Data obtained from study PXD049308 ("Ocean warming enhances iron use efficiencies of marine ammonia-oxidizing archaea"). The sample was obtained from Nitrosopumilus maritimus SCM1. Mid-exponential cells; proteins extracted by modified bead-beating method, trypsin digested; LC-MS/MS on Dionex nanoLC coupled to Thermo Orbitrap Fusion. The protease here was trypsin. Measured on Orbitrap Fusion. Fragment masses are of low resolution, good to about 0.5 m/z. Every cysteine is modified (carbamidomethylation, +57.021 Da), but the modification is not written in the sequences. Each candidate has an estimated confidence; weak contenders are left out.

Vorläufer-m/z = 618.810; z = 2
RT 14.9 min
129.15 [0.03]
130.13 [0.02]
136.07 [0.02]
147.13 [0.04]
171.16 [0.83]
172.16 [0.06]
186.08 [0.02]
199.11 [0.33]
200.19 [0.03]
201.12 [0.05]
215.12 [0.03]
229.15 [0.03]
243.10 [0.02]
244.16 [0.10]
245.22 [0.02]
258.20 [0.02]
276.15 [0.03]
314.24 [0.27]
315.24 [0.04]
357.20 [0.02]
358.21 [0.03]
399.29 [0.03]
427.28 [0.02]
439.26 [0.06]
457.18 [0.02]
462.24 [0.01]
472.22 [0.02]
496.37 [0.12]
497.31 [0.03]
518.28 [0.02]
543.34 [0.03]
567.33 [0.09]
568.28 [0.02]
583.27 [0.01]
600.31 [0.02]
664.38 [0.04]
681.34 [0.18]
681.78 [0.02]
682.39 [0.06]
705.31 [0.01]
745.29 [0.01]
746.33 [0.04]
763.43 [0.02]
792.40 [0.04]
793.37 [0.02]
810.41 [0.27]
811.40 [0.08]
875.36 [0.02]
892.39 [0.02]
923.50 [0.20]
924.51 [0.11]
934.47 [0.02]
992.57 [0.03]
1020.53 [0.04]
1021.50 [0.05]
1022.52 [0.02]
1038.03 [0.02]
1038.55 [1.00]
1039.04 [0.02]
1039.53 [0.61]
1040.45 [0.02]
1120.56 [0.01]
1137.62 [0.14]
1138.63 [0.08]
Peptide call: VVDLENAGYEK
Conf.: confident, 99%
PTMs: none
Calculated monoisotopic mass: 1235.6034 Da
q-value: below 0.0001
Residues the ladder does not order: none
Assigned peaks: y1-H2O = 129.15, y1 = 147.13, a2 = 171.16, b2 = 199.11, y2-H2O = 258.20, y2 = 276.15, b3 = 314.24, a4 = 399.29, b4 = 427.28, y3 = 439.26, y4 = 496.37, y4 M+1 = 497.31, y5 = 567.33, y5 M+1 = 568.28, y6-NH3 = 664.38, y6 = 681.34, y7-H2O = 792.40, y7 = 810.41, y7 M+1 = 811.40, y8 = 923.50, y8 M+1 = 924.51, y9-H2O = 1020.53, y9-NH3 = 1021.50, y9-NH3 M+1 = 1022.52, y9 = 1038.55, y10 = 1137.62, y10 M+1 = 1138.63